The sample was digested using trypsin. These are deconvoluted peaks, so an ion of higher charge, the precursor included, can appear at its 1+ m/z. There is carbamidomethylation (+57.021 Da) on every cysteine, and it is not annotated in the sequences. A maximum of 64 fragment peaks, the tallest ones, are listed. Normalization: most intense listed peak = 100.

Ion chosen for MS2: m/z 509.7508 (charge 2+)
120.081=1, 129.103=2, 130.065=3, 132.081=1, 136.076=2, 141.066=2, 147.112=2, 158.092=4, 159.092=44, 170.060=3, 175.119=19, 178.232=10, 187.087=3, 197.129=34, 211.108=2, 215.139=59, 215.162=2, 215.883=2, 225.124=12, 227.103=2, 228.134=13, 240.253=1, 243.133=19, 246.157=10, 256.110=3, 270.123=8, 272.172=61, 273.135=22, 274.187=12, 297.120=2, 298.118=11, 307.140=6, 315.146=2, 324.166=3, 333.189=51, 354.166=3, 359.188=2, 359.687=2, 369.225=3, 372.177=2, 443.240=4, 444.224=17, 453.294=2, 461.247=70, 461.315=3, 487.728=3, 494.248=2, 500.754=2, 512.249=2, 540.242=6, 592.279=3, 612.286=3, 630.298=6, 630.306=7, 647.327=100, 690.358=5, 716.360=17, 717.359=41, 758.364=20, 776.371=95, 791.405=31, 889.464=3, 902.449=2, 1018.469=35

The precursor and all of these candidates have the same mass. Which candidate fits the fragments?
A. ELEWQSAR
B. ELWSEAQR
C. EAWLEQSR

(A)

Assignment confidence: almost certain
Peaks accounted for: y_1-17 (158.092), imm. W (159.092), y_1 (175.119), a_2 (215.139), b_2-18 (225.124), b_2 (243.133), y_2 (246.157), WQ internal (315.146), y_5^2 (324.166), y_3 (333.189), b_3-18 (354.166), b_3 (372.177), y_4-18 (443.240), y_4-17 (444.224), y_4 (461.247), b_4-18 (540.242), y_5-17 (630.298), y_5 (647.327), y_6-18 (758.364), y_6 (776.371)